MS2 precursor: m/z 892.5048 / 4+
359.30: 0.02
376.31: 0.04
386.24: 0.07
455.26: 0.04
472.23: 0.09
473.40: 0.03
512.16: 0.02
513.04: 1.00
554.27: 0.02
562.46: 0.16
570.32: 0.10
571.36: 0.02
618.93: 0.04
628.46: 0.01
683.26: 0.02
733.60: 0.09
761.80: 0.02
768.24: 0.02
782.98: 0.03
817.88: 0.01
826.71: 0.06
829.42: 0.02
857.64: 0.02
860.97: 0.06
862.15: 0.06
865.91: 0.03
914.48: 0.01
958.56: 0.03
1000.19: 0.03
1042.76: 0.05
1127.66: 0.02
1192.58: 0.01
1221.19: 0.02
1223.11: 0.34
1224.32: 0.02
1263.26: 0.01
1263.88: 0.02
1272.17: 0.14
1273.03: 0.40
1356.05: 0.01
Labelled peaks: 376.31 y1+, 570.32 y3+, 513.04 y5++, 562.46 y6++, 618.93 y7++, 733.60 y9++, 782.98 y10++, 826.71 y11++, 862.15 y12++, 472.23 b2+, 829.42 b5+, 958.56 b16++, 1223.11 b21++, 1272.17 b22++, 1042.76 b18-H2O++, 571.36 y3+ isotope
Call: [+229.1629]-EIPPYQGIGSEEDSLASVTQLVPK[+229.1629]PPK[+229.1629] (confident)
PTMs: a TMT 6/10/11-plex tag on the N-terminus, a TMT 6/10/11-plex tag on K24 and a TMT 6/10/11-plex tag on K27
Molecular formula: C153[13C]12H267N34[15N]3O49
Calculated monoisotopic mass: 3565.9852 Da
Intensity explained: 71%
Backbone bonds with an ion: 11 of 26
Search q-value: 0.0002
Residues the ladder does not order: E1-I2, P3-Y5, Q6-L15, T19-Q20, P23-K24

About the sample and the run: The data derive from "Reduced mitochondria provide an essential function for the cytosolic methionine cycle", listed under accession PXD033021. The sample derives from Paratrimastix pyriformis. The sample: material: cells; tmt channels: differential centrifugation subcellular fractions (LOPIT). Cleavage enzyme: trypsin. Precursors were fragmented using CID; instrument: Orbitrap Fusion. Fragments were measured at unit resolution, so match them within 0.5 m/z.